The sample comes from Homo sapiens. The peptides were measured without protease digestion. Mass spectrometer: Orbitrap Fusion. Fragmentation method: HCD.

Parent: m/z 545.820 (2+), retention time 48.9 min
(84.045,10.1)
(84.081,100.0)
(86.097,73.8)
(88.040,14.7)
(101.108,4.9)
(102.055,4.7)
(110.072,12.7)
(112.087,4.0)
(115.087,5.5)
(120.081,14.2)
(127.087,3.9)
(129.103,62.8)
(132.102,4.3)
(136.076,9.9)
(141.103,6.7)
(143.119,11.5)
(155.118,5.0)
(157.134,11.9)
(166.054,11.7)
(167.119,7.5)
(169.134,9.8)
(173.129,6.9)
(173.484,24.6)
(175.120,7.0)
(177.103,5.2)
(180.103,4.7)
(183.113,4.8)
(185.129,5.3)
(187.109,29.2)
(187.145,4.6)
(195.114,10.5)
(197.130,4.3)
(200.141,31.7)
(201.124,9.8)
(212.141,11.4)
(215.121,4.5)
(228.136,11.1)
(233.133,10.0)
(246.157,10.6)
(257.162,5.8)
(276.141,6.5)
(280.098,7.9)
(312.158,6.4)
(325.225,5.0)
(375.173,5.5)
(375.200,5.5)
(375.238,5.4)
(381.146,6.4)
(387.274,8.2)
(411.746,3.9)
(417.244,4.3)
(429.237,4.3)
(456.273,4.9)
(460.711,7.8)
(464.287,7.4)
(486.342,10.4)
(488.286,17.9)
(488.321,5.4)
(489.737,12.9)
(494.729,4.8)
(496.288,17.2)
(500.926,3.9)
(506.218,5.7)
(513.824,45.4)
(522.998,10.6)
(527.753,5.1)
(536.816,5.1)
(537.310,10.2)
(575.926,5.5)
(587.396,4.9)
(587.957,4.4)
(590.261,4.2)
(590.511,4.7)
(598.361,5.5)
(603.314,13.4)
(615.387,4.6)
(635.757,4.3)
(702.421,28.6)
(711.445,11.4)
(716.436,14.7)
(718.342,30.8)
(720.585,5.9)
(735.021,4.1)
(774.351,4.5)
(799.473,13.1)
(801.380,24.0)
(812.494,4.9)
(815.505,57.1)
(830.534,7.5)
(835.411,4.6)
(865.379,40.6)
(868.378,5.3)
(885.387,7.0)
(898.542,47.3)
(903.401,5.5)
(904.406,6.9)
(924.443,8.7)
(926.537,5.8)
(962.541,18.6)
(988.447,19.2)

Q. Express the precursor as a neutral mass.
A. Neutral mass: 1089.625 Da; formula: (m/z − 1.00728) × 2.

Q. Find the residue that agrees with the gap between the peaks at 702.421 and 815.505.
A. The spacing comes out at 113.084. That corresponds to leucine or isoleucine (L/I), residue mass 113.084.

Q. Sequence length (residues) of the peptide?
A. Residues: 9.

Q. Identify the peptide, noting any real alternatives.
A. KM(ox)LSEVLRV
Probability: 0.99

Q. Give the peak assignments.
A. 84.081 (immonium K-NH3) | 86.097 (immonium L/I) | 815.505 (y7) | 898.542 (y8-CH4SO) | 513.824 (precursor-CH4SO^2) | 702.421 (y6) | 962.541 (y8) | 212.141 (b2-CH4SO) | 486.342 (y4) | 537.310 (precursor-NH3^2) | 84.045 (immonium E-H2O) | 387.274 (y3) | 276.141 (b2) | 257.162 (y2-NH3) | 598.361 (y5-NH3) | 536.816 (precursor-H2O^2) | 325.225 (b3-CH4SO) | 101.108 (a1) | 102.055 (immonium E) | 615.387 (y5) | 112.087 (immonium R-NH3)
Probably mixed in: NLM(ox)DDIERA/2 at m/z 546.75, with 228.136 (b2) | 246.157 (y2) | 375.173 (b3) | 375.200 (y3) | 488.286 (y4) | 603.314 (y5) | 718.342 (y6) | 865.379 (y7)